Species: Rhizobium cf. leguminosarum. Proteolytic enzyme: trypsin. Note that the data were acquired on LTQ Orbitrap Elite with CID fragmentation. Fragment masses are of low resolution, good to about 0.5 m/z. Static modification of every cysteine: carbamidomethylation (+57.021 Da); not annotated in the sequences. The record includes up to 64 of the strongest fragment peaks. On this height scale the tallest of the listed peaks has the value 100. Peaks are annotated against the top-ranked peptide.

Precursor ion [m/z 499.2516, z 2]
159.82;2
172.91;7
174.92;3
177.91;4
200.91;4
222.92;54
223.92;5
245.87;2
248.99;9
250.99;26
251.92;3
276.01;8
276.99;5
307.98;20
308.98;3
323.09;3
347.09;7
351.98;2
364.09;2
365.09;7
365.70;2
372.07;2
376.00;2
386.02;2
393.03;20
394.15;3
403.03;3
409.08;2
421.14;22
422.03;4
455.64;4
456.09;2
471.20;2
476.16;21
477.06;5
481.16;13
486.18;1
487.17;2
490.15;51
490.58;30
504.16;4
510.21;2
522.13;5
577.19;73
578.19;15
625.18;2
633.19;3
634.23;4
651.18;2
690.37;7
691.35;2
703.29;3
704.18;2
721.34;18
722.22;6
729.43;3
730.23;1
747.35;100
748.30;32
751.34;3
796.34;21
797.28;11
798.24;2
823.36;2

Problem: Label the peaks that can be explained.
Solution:
174.92: y1 +R
276.01: y2 +T
347.09: y3 +A
476.16: y4 +E
577.19: y5 +T
690.37: y6 +L
747.35: y7 +G
455.64: y8^2 +Y
250.99: b2 +SY
307.98: b3 +G
421.14: b4 +L
522.13: b5 +T
651.18: b6 +E
823.36: b8 +AT
403.03: b4-H2O
504.16: b5-H2O
633.19: b6-H2O
222.92: a2
490.15: prec-H2O^2
422.03: b4+i
477.06: y4+i
578.19: y5+i
691.35: y6+i
748.30: y7+i

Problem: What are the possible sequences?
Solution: SYGLTEATR
Probability: 0.99

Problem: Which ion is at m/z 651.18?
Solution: m/z 651.18 is b6: the first 6 residues (SYGLTE), charge 1+.

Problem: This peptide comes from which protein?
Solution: TolC family protein (GUK36_06170, A0A6P0D849, Rhizobium leguminosarum), residues 305 to 313 (shared; other genes: 21).

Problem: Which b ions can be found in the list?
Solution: b2, b3, b4, b5, b6 and b8.